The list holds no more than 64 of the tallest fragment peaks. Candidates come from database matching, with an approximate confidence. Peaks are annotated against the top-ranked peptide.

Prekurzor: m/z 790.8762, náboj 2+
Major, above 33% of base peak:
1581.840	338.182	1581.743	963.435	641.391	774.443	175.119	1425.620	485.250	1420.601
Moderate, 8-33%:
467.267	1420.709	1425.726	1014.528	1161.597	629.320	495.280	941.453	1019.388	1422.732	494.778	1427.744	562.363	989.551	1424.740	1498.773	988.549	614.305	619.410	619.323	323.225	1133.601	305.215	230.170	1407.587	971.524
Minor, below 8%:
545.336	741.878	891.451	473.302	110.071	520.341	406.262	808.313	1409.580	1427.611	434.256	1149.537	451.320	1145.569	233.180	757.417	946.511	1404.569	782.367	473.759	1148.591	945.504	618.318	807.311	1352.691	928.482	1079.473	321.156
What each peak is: [(175.119, "y1"), (338.182, "y2"), (485.250, "y3"), (807.311, "y6"), (1019.388, "y8"), (406.262, "b1"), (562.363, "b2"), (774.443, "b4"), (945.504, "b6"), (321.156, "y2-17"), (545.336, "b2-17"), (757.417, "b4-17"), (928.482, "b6-17"), (1079.473, "b7-17"), (782.367, "precursor-17(2+)"), (305.215, "cleaved tag"), (946.511, "b6 iso1")]
Top candidate: (tmtpro)-TRPDGNC(triox)FYR
Match probability: 0.90
Calculated monoisotopic mass: 1579.7374 Da
Explained intensity: 26%
Bond coverage: 7 of 9
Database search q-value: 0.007
Protein match: Ubiquitin thioesterase OTUB1 (Otub1, B2RYG6)
Residues: 85-94
Organism: Rattus norvegicus
Precursor neutral mass: 1579.738 Da
Order taken from the database: P3-D4, G5-N6

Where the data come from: Sample source (organism): Rattus norvegicus. Sample details: material: hippocampus; time: young adult (8 weeks old at start); tmt mix: ethanol gavage and water gavage rats; fraction: 18. The protein sample was treated with trypsin for digestion. Instrument for these spectra: Q Exactive HF.